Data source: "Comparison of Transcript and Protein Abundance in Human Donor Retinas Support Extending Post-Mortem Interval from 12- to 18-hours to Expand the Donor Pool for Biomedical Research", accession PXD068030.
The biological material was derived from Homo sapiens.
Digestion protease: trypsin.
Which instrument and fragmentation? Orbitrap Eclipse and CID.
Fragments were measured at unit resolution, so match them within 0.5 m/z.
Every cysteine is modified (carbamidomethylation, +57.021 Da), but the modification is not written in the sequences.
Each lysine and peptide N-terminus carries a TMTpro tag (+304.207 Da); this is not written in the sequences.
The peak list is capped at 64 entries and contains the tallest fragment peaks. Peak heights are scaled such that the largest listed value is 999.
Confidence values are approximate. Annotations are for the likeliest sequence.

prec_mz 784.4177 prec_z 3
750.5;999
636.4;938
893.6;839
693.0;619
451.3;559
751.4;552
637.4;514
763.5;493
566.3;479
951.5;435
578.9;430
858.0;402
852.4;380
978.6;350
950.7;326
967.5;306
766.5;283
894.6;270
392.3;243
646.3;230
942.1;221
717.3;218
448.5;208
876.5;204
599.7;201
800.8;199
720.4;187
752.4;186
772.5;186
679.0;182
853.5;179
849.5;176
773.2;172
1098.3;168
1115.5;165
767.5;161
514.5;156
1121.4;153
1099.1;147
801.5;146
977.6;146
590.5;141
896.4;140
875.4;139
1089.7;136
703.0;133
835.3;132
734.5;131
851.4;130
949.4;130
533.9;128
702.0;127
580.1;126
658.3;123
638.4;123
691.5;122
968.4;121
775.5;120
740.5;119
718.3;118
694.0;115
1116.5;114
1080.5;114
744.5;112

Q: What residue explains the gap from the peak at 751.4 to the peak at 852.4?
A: A gap of 101.0 fits threonine (T), residue mass 101.0.

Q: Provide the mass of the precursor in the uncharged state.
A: 2350.231 Da, calculated as (m/z − 1.00728) × 3.

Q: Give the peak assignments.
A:
y1 451.3
y2 566.3
y3 637.4
y4 751.4
y5 852.4
y6 967.5
y7 1080.5
b3 646.3
b4^2 392.3
b5 896.4
b6^2 514.5
b7^2 578.9
b8^2 636.4
b9^2 693.0
b10^2 750.5
b12^2 858.0
b13^2 893.6
b14^2 950.7
y6-H2O 949.4
b14-H2O^2 942.1
y3+i 638.4
y4+i 752.4
y6+i 968.4

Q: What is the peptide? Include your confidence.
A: VIEHIMEDLDTNADK
Assignment confidence: 99%

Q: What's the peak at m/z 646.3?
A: At m/z 646.3 the ion is b3, which denotes the first 3 residues (VIE), charge 1+.

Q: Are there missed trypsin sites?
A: Missed sites: 0.

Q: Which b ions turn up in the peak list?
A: b3, b4, b5, b6, b7, b8, b9, b10, b12, b13 and b14.

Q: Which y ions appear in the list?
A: y1, y2, y3, y4, y5, y6 and y7.